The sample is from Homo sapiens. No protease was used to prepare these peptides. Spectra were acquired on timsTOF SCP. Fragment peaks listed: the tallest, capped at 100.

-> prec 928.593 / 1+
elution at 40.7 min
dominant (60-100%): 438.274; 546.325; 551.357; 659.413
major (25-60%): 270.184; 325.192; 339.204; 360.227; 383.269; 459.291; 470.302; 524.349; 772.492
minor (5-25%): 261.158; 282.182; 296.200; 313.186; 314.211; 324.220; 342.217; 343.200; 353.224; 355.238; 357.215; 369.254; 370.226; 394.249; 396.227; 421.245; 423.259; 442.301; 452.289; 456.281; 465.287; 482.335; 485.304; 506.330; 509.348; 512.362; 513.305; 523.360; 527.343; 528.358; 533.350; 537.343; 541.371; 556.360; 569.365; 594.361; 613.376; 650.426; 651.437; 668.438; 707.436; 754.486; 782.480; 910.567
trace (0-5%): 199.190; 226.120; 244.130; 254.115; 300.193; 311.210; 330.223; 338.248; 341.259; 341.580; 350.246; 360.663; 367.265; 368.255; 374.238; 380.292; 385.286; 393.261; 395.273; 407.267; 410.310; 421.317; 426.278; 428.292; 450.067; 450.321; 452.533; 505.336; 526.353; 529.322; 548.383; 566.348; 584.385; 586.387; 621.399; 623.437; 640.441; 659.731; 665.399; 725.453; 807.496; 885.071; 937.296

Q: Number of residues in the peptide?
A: Its length is 10 residues.

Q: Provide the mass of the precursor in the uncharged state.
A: From (m/z − 1.00728) × 1 we get 927.586 Da.

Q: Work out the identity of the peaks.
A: y3 261.158, y4 360.227, y5 459.291, y6 546.325, y7 659.413, y8 772.492, b3 270.184, b4 383.269, b5 470.302, b6 569.365, b7 668.438, b8 725.453, b9 782.480, y4-H2O 342.217, y8-H2O 754.486, b5-H2O 452.289, b6-H2O 551.357, b7-H2O 650.426, b8-H2O 707.436, a5 442.301, a6 541.371, a7 640.441, precursor-H2O 910.567, internal LSV-H2O 282.182, internal LLS-H2O 296.200, internal LSV 300.193, internal VVGG 313.186, internal LLS 314.211, internal SVVG 343.200

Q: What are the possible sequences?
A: GVLLSVVGGK
Confidence: near certain

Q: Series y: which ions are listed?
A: y3, y4, y5, y6, y7 and y8.

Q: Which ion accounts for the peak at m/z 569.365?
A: You are looking at b6 at m/z 569.365, which corresponds to the first 6 residues (GVLLSV), charge 1+.